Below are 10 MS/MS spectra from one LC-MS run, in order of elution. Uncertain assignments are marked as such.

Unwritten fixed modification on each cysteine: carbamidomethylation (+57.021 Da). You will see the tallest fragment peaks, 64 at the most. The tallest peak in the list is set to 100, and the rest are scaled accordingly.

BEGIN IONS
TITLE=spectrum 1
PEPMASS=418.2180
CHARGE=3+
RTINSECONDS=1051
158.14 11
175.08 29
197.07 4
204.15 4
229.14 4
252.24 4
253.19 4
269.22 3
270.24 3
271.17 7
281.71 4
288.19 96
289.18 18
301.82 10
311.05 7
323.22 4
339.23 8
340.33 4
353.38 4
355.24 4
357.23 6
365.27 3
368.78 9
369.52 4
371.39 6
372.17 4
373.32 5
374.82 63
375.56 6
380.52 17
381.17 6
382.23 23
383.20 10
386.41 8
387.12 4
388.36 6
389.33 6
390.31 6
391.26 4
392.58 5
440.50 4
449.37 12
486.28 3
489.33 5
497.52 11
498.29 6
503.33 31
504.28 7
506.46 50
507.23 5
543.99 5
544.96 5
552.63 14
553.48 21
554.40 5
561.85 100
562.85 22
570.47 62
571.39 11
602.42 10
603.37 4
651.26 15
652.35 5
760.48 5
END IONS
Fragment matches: 570.47: y10++; 506.46: y9++; 503.33: y4+; 380.52: y7++ or y10+++; 651.26: b6+; 449.37: y8++; 497.52: y9-H2O++; 301.82: y5++; 602.42: y5+; 339.23: b3-NH3+; 504.28: y4+ isotope; 389.33: y3+; 652.35: b6+ isotope; 760.48: y7+; 603.37: y5+ isotope
Top candidate: [Acetyl]-AQNHSAVNNKK - 0.99
PTMs: acetylation on the N-terminus

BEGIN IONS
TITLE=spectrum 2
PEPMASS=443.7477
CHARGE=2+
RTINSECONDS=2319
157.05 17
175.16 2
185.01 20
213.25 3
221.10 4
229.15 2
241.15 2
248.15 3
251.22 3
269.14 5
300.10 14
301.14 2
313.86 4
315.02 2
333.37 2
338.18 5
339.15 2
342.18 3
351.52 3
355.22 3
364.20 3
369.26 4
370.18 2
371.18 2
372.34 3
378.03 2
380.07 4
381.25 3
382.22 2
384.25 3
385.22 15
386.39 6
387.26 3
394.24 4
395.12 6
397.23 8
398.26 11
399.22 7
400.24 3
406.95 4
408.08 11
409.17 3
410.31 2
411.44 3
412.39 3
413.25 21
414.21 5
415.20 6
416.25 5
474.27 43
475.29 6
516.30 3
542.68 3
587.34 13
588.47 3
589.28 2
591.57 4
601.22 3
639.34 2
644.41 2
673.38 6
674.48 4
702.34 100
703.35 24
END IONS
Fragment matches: 702.34: y6+; 474.27: y4+; 703.35: y6+ isotope; 413.25: b4+; 185.01: b2+; 157.05: a2+; 385.22: a4+; 300.10: b3+; 587.34: y5+; 408.08: y7++; 475.29: y4+ isotope; 414.21: b4+ isotope; 248.15: y2+; 588.47: y5+ isotope; 639.34: b6+
Top candidate: ALDIPETK - 0.50 / AIDIPETK - 0.50

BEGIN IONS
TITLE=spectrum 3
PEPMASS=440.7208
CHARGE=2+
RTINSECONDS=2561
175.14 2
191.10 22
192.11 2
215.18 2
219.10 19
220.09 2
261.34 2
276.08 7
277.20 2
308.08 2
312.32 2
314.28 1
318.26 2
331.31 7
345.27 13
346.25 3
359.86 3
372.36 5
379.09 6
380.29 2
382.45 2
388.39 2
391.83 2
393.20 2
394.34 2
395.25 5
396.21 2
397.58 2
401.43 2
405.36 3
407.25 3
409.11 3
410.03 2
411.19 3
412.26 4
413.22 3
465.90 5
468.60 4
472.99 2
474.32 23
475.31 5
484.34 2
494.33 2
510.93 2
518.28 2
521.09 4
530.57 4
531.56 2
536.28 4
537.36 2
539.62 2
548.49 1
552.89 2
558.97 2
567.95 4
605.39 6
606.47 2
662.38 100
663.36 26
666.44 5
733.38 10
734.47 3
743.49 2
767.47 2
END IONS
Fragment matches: 662.38: y6+; 663.36: y6+ isotope; 474.32: y4+; 191.10: a2+; 219.10: b2+; 345.27: y3+; 733.38: y7+; 276.08: b3+; 605.39: y5+; 475.31: y4+ isotope; 536.28: b5+; 407.25: b4+; 734.47: y7+ isotope; 606.47: y5+ isotope; 175.14: y1+; 537.36: b5+ isotope
Top candidate: FAGMEGLR - 0.99
PTMs: none

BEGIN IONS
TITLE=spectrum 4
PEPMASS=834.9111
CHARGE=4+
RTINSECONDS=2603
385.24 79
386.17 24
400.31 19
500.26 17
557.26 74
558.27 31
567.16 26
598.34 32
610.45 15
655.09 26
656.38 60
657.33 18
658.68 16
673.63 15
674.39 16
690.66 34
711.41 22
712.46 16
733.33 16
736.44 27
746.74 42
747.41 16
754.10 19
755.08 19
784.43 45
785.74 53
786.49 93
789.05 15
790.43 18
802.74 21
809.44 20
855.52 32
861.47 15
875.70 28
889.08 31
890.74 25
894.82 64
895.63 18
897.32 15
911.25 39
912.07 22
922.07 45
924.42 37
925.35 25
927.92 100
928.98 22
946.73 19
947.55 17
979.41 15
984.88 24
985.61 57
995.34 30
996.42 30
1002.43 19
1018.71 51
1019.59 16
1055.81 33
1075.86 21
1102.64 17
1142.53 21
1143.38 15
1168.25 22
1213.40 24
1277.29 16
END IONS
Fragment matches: 385.24: y3+; 557.26: y5+; 894.82: b25+++; 656.38: y6+; 1018.71: b19++; 784.43: y7+; 911.25: b17++; 690.66: b13++; 1055.81: y29+++; 855.52: y8+; 598.34: b11++; 889.08: y24+++; 558.27: y5+ isotope; 875.70: b16++; 655.09: b12++; 386.17: y3+ isotope; 1168.25: b22++; 1075.86: b20++; 1002.43: y9+; 657.33: y6+ isotope; 500.26: y4+; 1277.29: b24++
Top candidate: TADLKGSHEQQIALQEASQNGQM[Oxidation]AQVGDPLR - 0.98
PTMs: oxidation on M23

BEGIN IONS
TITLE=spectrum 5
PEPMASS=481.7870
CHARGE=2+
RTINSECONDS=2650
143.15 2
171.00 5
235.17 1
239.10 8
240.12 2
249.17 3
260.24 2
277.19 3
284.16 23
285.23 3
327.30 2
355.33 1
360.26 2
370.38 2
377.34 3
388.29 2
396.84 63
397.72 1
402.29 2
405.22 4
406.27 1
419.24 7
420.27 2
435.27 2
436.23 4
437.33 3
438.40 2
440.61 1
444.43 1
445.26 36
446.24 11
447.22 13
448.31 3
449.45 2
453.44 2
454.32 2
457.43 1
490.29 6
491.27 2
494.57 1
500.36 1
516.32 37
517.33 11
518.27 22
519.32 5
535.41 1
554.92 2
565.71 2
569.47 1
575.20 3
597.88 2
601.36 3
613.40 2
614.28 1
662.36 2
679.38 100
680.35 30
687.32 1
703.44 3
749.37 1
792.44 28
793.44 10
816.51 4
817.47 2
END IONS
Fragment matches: 679.38: y6+; 396.84: y7++; 516.32: y5+; 445.26: y4+; 680.35: y6+ isotope; 792.44: y7+; 284.16: b3+; 518.27: b5+; 447.22: b4+; 517.33: y5+ isotope; 446.24: y4+ isotope; 793.44: y7+ isotope; 419.24: a4+; 490.29: a5+; 171.00: b2+; 519.32: b5+ isotope; 816.51: b8+; 448.31: b4+ isotope; 575.20: b6+; 703.44: b7+; 388.29: y3+; 143.15: a2+; 260.24: y2+; 817.47: b8+ isotope
Top candidate: GLIYAGQLK - 0.99
PTMs: none

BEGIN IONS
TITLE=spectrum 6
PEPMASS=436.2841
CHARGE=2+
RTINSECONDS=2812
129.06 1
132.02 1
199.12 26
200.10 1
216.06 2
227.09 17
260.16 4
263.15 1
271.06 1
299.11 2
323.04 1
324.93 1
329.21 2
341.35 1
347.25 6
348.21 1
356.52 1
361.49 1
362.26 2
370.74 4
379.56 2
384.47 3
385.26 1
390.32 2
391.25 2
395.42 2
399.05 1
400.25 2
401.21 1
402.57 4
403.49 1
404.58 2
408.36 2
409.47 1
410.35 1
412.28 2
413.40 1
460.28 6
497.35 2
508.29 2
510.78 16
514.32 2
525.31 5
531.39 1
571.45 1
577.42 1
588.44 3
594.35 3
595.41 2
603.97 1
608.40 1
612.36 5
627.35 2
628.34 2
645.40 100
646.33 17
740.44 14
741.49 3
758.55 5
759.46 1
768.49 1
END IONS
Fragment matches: 645.40: y6+; 199.12: a2+; 646.33: y6+ isotope; 227.09: b2+; 740.44: b7+; 460.28: y4+; 347.25: y3+; 525.31: b5+; 758.55: y7+; 612.36: b6+; 260.16: y2+; 594.35: b6-H2O+; 588.44: y5+; 759.46: y7+ isotope
Top candidate: LIGQLSKL - 0.99
PTMs: none

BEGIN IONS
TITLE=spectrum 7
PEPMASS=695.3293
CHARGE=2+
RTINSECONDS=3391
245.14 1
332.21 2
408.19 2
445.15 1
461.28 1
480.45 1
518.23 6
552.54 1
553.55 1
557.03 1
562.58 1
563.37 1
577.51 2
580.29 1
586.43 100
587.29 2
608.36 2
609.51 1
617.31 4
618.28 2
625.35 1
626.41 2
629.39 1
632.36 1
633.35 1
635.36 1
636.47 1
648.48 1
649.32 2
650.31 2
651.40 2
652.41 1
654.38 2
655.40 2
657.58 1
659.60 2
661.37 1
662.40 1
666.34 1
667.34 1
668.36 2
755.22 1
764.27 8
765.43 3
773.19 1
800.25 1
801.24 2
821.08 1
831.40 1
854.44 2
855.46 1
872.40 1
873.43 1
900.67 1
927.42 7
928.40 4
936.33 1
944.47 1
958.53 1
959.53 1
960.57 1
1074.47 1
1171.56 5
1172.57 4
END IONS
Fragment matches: 586.43: y10++; 764.27: y7+; 927.42: y8+; 518.23: y5+; 1171.56: y10+; 617.31: y6+; 928.40: y8+ isotope; 765.43: y7+ isotope; 577.51: y10-H2O++; 618.28: y6+ isotope
Top candidate: SMPFYFVGENAK - 0.99
PTMs: none

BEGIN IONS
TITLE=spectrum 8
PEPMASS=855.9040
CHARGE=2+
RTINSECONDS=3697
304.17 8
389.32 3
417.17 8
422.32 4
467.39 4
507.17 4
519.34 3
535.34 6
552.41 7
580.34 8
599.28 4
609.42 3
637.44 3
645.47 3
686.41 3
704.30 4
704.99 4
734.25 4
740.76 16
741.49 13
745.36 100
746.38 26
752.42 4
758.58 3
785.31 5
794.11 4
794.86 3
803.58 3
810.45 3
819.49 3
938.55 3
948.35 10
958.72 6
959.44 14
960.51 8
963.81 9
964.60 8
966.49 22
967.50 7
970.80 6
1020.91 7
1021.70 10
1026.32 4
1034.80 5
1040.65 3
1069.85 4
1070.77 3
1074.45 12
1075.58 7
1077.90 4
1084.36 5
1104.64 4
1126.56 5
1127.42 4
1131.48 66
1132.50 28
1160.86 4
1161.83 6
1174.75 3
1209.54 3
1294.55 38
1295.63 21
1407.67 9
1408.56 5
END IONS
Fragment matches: 745.36: y6+; 1131.48: y10+; 1294.55: y11+; 1132.50: y10+ isotope; 746.38: y6+ isotope; 966.49: b9+; 1295.63: y11+ isotope; 959.44: y8+; 1074.45: y9+; 948.35: b9-H2O+; 1407.67: y12+; 580.34: b5+; 304.17: b3+; 960.51: y8+ isotope; 417.17: b4+; 967.50: b9+ isotope; 552.41: a5+; 1075.58: y9+ isotope; 1408.56: y12+ isotope; 704.30: y12++; 734.25: b7-H2O+; 752.42: b7+; 637.44: b6+; 519.34: y4+; 389.32: a4+; 609.42: a6+
Top candidate: FGVLYGDDVPEDWAK - 0.99
PTMs: none

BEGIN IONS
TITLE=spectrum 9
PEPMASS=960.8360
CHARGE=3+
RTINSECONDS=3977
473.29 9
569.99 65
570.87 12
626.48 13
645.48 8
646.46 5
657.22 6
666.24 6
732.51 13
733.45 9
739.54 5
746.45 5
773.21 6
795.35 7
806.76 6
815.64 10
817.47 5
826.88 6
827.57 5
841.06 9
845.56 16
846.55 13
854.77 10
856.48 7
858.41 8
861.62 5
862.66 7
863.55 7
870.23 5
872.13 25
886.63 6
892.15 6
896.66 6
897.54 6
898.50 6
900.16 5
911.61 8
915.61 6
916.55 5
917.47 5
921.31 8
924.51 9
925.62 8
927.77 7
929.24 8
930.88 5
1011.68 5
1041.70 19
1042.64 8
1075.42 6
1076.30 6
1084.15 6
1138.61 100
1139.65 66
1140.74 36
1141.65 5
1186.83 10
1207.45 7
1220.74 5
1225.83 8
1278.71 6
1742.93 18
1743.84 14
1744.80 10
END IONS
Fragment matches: 1138.61: y11+; 1139.65: y11+ isotope; 569.99: y11++; 872.13: b16++; 1041.70: y10+; 1742.93: b16+; 845.56: y8+; 1743.84: b16+ isotope; 626.48: y12++; 732.51: y7+; 815.64: b15++; 473.29: y4+; 645.48: y6+; 1042.64: y10+ isotope; 827.57: y8-H2O+
Top candidate: EKVIAGDGNPLFIDCLPPVLSGDAQVR - 0.90
PTMs: only the fixed ones

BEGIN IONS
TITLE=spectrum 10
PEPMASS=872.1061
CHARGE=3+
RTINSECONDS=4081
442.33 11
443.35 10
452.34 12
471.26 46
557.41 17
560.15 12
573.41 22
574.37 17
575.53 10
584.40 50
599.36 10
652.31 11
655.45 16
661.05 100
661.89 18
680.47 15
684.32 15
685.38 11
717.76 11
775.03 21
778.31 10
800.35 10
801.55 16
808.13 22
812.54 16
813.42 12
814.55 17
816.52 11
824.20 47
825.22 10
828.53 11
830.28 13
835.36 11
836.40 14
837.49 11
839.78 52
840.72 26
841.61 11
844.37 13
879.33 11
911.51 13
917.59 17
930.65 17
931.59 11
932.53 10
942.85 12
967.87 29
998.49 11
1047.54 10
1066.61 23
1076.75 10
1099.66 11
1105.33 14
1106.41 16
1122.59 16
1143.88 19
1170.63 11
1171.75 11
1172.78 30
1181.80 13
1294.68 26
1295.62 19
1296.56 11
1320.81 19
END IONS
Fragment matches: 661.05: y12++; 824.20: y15++; 1294.68: b13+; 1066.61: b11+; 775.03: y14++; 1143.88: b22++; 1295.62: b13+ isotope; 1320.81: y12+; 917.59: y17++; 557.41: y5+; 1122.59: y21++; 680.47: b7+; 1181.80: b12+; 442.33: y4+; 717.76: y13++
Top candidate: AVEAPLVTEGVDIPDGYM[Oxidation]ALDIGPR - 0.90
PTMs: oxidation on M18

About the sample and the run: Species: Trypanosoma cruzi Dm28c. Proteins were digested with trypsin. The peptides were measured on LTQ Orbitrap XL ETD. Low-resolution MS/MS; allow 0.5 m/z on fragment masses.